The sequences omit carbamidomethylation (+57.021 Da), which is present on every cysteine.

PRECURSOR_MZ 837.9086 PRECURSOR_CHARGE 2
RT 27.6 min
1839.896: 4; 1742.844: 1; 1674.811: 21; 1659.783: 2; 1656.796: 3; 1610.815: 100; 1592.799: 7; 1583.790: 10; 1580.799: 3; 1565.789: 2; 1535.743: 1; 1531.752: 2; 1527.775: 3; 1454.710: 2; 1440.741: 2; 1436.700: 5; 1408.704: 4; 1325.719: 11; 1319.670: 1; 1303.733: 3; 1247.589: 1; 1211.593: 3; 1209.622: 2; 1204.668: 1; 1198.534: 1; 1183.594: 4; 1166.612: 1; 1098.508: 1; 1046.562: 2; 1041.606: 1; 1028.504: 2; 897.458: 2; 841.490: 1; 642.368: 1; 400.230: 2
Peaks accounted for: precursor+ at 1674.811, b13-CH4SO+ at 1436.700, b11-CH4SO+ at 1211.593, y11+ at 1303.733, y13+ at 1527.775, y3+ at 400.230, y12+ at 1440.741, y7+ at 841.490, y10+ at 1204.668, y9+ at 1041.606, b10-CH4SO+ at 1098.508
Possible identities:
1. M[+15.9949]SDVYSILQSIPQR and a sodium ion in place of a proton (+21.982 Da), position not fixed by the fragments (40%)
Neutral mass: 1673.803 Da

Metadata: The sample material stems from Homo sapiens. Experimental condition: strain: FreeStyle 293-F; material: purified recombinant protein complex (EXT1-EXT2); genotype: co-expression of N-terminally truncated EXT1 and EXT2 (His-tagged, secreted); extract: in-gel trypsin digest. The peptides result from digestion with trypsin. The measurements were made on Q Exactive.